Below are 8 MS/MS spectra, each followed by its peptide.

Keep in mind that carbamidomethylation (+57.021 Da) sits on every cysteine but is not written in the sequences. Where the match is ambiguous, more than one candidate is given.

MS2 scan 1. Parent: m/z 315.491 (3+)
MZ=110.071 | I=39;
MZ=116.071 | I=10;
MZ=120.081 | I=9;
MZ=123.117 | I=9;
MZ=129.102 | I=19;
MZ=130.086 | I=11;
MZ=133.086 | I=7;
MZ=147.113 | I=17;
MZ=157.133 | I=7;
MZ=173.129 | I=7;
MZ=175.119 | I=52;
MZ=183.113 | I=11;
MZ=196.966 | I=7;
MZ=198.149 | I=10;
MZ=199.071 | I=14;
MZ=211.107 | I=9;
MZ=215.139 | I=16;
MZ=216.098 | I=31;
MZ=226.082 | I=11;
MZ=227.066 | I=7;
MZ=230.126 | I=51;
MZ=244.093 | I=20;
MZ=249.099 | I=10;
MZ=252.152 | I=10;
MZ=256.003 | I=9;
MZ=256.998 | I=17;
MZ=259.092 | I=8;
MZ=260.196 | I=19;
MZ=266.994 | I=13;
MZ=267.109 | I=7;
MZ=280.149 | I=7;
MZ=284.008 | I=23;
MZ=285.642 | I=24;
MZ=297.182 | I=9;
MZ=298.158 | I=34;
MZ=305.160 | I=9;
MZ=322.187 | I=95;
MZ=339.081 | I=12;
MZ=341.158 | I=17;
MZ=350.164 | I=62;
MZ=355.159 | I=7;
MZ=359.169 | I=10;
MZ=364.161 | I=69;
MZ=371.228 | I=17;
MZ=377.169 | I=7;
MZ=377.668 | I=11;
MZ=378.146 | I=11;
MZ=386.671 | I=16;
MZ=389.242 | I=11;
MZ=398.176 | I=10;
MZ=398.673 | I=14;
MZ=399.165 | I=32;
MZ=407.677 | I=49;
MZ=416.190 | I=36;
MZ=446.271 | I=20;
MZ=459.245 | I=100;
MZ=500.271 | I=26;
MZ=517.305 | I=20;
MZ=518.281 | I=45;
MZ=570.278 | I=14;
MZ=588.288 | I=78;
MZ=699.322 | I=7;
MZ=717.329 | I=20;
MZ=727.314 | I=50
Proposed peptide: LNEEHFR
How sure: firm
Modified residues: none
Peak annotations:
- Imm-H, 110.07
- Imm-F, 120.08
- y1, 175.12
- b2-NH3, 211.11
- internal-NE-CO, 216.10
- internal-NE-H2O, 226.08
- y3^2+, 230.13
- internal-NE, 244.09
- internal-EH-H2O, 249.10
- internal-EE, 259.09
- internal-EH, 267.11
- y4-H2O^2+, 285.64
- y2-NH3, 305.16
- y2, 322.19
- y5-H2O^2+, 350.16
- y5^2+, 359.17
- y6-NH3^2+, 407.68
- y6^2+, 416.19
- y3, 459.25
- y4-H2O, 570.28
- y4, 588.29
- y5-H2O, 699.32
- y5, 717.33

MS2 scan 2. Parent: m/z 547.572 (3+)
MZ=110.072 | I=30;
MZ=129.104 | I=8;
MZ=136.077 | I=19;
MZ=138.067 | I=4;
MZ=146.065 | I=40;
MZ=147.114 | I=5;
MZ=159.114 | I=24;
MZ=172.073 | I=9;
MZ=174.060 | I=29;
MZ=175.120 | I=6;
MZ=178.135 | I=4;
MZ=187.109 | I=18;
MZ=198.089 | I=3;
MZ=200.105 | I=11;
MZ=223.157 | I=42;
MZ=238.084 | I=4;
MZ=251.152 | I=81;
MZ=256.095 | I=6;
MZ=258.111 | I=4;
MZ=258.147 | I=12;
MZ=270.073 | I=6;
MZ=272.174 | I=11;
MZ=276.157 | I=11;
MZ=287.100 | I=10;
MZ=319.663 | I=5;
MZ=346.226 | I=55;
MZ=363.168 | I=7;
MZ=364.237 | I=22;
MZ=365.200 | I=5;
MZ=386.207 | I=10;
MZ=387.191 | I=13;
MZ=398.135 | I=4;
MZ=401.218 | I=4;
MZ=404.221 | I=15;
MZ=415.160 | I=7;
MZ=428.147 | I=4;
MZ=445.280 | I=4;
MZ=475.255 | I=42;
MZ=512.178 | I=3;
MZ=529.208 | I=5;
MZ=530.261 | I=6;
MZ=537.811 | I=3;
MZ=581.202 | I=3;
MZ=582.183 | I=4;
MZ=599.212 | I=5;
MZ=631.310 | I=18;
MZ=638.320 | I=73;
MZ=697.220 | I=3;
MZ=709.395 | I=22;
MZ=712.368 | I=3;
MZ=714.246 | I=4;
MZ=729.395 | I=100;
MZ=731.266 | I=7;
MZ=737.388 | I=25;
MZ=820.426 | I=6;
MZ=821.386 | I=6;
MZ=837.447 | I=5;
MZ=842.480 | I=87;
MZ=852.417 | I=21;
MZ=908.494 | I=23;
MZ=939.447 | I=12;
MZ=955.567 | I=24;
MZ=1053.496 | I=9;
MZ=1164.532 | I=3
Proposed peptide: [+42.0106]-MNGDQNSDVYAQEK
How sure: firm
Modified residues: acetylation on the N-terminus
Peak annotations:
- y1-H2O, 129.10
- Imm-Y, 136.08
- a1, 146.07
- y1, 147.11
- b1, 174.06
- y2-H2O, 258.15
- y2, 276.16
- internal-NGD, 287.10
- y5^2+, 319.66
- internal-YAQ, 363.17
- y3-H2O, 386.21
- y3-NH3, 387.19
- y3, 404.22
- internal-NGDQ, 415.16
- y4, 475.26
- y5, 638.32
- y6, 737.39
- y7, 852.42
- y8, 939.45
- y9, 1053.50
- y10-NH3, 1164.53

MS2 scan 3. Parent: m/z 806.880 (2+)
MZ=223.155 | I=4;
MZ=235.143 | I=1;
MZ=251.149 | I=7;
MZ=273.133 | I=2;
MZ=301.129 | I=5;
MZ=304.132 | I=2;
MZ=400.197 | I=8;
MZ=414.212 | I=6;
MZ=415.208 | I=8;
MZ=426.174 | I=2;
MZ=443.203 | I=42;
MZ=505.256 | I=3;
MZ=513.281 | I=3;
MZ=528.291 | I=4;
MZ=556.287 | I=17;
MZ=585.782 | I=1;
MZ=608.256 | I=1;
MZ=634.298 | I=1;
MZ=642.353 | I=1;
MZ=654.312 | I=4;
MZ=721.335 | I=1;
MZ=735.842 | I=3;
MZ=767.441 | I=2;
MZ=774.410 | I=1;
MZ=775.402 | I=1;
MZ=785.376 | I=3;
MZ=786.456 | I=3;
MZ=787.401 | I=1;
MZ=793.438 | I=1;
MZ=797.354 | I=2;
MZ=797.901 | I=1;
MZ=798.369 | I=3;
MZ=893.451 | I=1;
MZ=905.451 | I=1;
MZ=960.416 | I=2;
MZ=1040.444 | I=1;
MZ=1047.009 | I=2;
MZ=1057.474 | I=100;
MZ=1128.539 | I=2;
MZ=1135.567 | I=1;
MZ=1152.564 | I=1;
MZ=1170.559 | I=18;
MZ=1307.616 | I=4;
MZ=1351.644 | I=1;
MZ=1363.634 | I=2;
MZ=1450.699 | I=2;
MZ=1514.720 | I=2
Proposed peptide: [+43.0058]-VYHLPYYEACVR
How sure: firm
Modified residues: carbamylation on the N-terminus
Peak annotations:
- internal-HL-CO, 223.16
- internal-HL, 251.15
- internal-YH-CO, 273.13
- internal-YH, 301.13
- internal-YHL, 414.21
- a3, 415.21
- b3, 443.20
- y4, 505.26
- a4, 528.29
- b4, 556.29
- y9^2+, 585.78
- y5, 634.30
- y10^2+, 654.31
- y11^2+, 735.84
- y6, 797.35
- precursor-NH3^2+, 798.37
- y7, 960.42
- y8-NH3, 1040.44
- y8, 1057.47
- y9, 1170.56
- y10, 1307.62

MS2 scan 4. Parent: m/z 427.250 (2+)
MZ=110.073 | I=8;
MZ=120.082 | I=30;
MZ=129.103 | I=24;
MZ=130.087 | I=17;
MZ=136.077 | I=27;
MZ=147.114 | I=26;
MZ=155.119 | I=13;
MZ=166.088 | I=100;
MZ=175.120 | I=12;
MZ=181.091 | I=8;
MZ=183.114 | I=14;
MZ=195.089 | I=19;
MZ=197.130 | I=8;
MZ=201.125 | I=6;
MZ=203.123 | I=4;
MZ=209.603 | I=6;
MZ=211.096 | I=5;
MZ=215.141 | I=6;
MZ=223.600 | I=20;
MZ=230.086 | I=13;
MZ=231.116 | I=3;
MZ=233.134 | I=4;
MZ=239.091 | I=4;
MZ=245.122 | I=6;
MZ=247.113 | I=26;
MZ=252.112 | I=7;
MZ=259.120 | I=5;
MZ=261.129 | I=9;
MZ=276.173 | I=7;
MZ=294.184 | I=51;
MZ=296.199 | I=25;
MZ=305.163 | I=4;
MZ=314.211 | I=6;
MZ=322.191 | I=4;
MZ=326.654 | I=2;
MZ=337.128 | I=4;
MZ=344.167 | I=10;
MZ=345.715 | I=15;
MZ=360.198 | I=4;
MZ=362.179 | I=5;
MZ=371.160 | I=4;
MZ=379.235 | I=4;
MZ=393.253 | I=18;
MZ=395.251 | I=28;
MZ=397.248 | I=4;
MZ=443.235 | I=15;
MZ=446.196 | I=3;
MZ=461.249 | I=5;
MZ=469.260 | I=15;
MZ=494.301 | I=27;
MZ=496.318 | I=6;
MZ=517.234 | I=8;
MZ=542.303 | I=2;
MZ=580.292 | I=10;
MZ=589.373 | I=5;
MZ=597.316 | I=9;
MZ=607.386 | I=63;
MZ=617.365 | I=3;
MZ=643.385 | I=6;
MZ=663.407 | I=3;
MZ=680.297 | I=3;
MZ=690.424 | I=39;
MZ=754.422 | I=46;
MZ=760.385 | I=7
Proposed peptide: VM[+15.9949]LTVFK
How sure: firm
Modified residues: oxidation on M2
Peak annotations:
- Imm-F, 120.08
- y1-H2O, 129.10
- y1-NH3, 130.09
- y1, 147.11
- b2-CH4SO, 183.11
- b2, 247.11
- y2-H2O, 276.17
- y2, 294.18
- b3-CH4SO, 296.20
- internal-LTV, 314.21
- internal-M[+15.9949]LT-H2O, 344.17
- b3, 360.20
- internal-M[+15.9949]LT, 362.18
- y3, 393.25
- precursor-CH4SO^2+, 395.25
- b4-CH4SO, 397.25
- b4-H2O, 443.24
- b4, 461.25
- y4, 494.30
- b5-CH4SO, 496.32
- b5-H2O, 542.30
- y5-H2O, 589.37
- y5, 607.39
- b6-CH4SO, 643.39
- y6-CH4SO, 690.42
- y6, 754.42
Further peaks fit a co-eluting peptide: HNHGAYQFFR (3+), giving y1 175.12, b2 252.11, y2 322.19, b4 446.20, y3 469.26, b5 517.23, y4 597.32, b6 680.30, y5 760.39

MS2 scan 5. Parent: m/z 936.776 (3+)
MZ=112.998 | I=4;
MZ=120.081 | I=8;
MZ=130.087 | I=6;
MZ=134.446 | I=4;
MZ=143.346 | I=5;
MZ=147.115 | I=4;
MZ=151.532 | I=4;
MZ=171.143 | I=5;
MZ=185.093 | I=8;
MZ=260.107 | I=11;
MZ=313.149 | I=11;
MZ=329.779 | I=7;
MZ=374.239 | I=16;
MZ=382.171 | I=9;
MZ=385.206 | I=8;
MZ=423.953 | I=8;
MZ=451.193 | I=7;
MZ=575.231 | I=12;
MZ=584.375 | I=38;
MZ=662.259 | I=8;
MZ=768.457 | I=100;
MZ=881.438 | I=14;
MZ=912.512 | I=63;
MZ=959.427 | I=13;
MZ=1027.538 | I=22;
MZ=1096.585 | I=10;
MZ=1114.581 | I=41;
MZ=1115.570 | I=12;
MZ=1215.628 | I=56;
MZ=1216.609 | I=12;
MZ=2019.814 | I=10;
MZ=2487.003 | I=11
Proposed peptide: MQNNSSPSISPNTSFTSDGSPSPLGGIK via the M+1 peak
How sure: good
Modified residues: none
Peak annotations:
- Imm-F, 120.08
- y1-NH3, 130.09
- y1, 147.12
- internal-SP, 185.09
- b2, 260.11
- internal-PNT, 313.15
- y4, 374.24
- internal-SPSI, 385.21
- b5, 575.23
- y6, 584.38
- b6, 662.26
- y8, 768.46
- y18^2+, 881.44
- y10, 912.51
- b9, 959.43
- y11, 1027.54
- y12-H2O, 1096.59
- y12, 1114.58
- y13, 1215.63

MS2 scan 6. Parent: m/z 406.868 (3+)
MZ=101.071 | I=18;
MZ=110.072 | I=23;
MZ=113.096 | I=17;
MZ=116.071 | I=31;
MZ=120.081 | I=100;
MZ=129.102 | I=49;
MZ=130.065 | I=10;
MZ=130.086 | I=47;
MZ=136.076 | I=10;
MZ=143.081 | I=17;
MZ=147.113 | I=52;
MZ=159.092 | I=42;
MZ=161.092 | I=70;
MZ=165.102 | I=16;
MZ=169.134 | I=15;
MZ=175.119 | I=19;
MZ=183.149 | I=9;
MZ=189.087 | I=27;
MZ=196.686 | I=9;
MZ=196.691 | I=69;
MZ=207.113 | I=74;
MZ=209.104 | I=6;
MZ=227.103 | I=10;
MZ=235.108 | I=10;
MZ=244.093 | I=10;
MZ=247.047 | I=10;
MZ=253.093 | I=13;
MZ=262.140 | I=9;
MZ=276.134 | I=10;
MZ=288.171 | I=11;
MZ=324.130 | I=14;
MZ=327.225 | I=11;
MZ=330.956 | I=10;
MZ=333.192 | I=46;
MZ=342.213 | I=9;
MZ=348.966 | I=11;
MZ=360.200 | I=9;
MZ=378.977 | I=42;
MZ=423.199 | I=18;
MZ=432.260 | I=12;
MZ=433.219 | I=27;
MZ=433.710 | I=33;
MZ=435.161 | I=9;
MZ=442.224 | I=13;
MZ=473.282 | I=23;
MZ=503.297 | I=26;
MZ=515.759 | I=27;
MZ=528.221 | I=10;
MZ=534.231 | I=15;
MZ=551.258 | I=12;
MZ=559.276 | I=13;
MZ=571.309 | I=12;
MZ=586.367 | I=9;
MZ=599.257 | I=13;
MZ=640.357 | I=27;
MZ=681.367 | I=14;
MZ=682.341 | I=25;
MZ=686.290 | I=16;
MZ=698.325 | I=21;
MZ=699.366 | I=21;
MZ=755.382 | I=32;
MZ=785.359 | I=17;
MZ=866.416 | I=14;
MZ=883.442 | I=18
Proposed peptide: TSFQDHAVWK
How sure: firm
Modified residues: none
Peak annotations:
- Imm-Q, 101.07
- Imm-H, 110.07
- Imm-F, 120.08
- y1-H2O, 129.10
- y1-NH3, 130.09
- y1, 147.11
- Imm-W, 159.09
- a2, 161.09
- b2, 189.09
- internal-SF-CO, 207.11
- internal-HA, 209.10
- internal-SF, 235.11
- internal-QD, 244.09
- internal-DH, 253.09
- internal-FQ, 276.13
- internal-DHA, 324.13
- y2, 333.19
- internal-DHAV, 423.20
- y3, 432.26
- y7-H2O^2+, 433.22
- y7-NH3^2+, 433.71
- y7^2+, 442.22
- y4, 503.30
- y8^2+, 515.76
- internal-FQDH, 528.22
- y9^2+, 559.28
- y5, 640.36
- y6, 755.38
- y7-NH3, 866.42
- y7, 883.44

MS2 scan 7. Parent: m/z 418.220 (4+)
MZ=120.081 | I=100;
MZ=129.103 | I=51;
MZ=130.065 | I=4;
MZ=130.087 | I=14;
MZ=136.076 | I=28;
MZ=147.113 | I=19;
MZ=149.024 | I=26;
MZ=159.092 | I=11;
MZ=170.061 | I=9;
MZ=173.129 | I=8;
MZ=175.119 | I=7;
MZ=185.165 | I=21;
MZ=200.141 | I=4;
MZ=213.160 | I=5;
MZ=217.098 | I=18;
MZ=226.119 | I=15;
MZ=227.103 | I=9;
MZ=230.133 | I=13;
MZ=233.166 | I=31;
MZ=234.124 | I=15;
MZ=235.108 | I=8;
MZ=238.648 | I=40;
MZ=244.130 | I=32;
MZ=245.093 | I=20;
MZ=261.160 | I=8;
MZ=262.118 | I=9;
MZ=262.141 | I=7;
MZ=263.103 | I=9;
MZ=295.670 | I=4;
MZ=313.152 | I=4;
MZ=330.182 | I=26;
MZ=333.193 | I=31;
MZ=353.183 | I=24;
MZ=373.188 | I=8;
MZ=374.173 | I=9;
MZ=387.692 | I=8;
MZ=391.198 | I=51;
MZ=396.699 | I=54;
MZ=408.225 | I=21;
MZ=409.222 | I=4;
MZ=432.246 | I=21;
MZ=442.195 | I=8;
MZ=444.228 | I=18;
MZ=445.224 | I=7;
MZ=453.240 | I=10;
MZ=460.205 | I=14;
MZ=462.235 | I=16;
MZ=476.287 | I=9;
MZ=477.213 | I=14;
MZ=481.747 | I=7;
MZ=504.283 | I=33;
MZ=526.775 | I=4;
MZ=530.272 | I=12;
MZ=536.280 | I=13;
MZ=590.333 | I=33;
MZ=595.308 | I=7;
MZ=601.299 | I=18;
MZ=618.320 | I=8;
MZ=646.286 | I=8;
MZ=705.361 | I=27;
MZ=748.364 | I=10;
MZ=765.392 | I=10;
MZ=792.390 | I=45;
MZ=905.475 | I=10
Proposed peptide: KDFINFISDKEWK
How sure: firm
Modified residues: none
Peak annotations:
- Imm-F, 120.08
- y1-H2O, 129.10
- y1-NH3, 130.09
- y1, 147.11
- Imm-W, 159.09
- b2-H2O, 226.12
- b2-NH3, 227.10
- internal-FI-CO, 233.17
- internal-NF-CO, 234.12
- internal-DF-CO, 235.11
- b2, 244.13
- internal-FI, 261.16
- internal-NF, 262.12
- internal-DF, 263.10
- y4^2+, 295.67
- y2, 333.19
- y5^2+, 353.18
- b3-H2O, 373.19
- b3-NH3, 374.17
- y6-H2O^2+, 387.69
- b3, 391.20
- y6^2+, 396.70
- y3-H2O, 444.23
- y7^2+, 453.24
- internal-SDKE, 460.21
- y3, 462.24
- a4, 476.29
- b4, 504.28
- y8^2+, 526.78
- y4, 590.33
- b5-NH3, 601.30
- b5, 618.32
- y5, 705.36
- b6-NH3, 748.36
- b6, 765.39
- y6, 792.39
- y7, 905.48

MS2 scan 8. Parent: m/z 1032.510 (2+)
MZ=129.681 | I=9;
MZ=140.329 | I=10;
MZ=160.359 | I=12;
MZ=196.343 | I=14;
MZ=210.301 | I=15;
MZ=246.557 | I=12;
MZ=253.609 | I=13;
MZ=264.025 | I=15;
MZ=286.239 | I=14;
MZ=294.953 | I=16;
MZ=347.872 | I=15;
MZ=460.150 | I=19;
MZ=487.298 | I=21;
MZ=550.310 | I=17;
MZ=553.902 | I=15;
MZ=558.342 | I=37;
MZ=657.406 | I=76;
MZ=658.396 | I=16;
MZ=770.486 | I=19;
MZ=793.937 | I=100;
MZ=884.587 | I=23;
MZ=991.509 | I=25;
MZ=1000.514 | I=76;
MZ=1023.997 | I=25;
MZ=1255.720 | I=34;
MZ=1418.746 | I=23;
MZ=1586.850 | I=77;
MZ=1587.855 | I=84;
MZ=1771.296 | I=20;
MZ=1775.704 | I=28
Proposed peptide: EGM[+15.9949]GSPAYEQDLIVASRPK
How sure: good
Modified residues: oxidation on M3
Peak annotations:
- b5-H2O, 460.15
- y4, 487.30
- y5, 558.34
- y6, 657.41
- y7, 770.49
- y14^2+, 793.94
- precursor-CH4SO^2+, 1000.51
- precursor-NH3^2+, 1024.00
- y11, 1255.72
- y12, 1418.75
- y14, 1586.85
- y14 isotope, 1587.86

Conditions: The sample material stems from Homo sapiens. enzyme=trypsin. Fragmentation mode: HCD.